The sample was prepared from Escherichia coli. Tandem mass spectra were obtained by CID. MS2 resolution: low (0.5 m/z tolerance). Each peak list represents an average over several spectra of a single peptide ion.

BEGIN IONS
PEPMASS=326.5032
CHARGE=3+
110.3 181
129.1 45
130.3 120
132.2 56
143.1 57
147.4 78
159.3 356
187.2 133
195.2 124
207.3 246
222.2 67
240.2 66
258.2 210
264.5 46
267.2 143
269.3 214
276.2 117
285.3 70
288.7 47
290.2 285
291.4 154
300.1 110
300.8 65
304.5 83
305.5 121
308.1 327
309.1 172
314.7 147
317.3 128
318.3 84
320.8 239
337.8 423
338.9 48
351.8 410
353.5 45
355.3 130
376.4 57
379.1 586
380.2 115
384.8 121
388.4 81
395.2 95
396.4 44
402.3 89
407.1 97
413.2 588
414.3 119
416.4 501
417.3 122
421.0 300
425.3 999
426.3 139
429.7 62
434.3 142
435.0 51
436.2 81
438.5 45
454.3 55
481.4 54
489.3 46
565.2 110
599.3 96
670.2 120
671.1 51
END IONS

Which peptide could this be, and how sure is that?
HGIAWHEK (0.99)

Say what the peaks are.
y1-H2O = 129.1, W immonium = 159.3, b2 = 195.2, y3²⁺ = 207.3, y2 = 276.2, b3-H2O = 290.2, y4²⁺ = 300.1, b3 = 308.1, prec-H2O³⁺ = 320.8, b6²⁺ = 351.8, b4 = 379.1, b4+i = 380.2, y3-H2O = 395.2, y3 = 413.2, y3+i = 414.3, b7²⁺ = 416.4, y7²⁺ = 421.0, b5 = 565.2, y4 = 599.3, y5 = 670.2, y5+i = 671.1

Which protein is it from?
Ribosomal RNA dihydrouridine synthase (rdsA, P37631), residues 89 to 96.

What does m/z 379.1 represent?
Ion: b4. m/z: 379.1. Corresponds to the first 4 residues (HGIA), charge 1+.

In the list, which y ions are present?
y2, y3, y4, y5 and y7.

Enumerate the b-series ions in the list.
b2, b3, b4, b5, b6 and b7.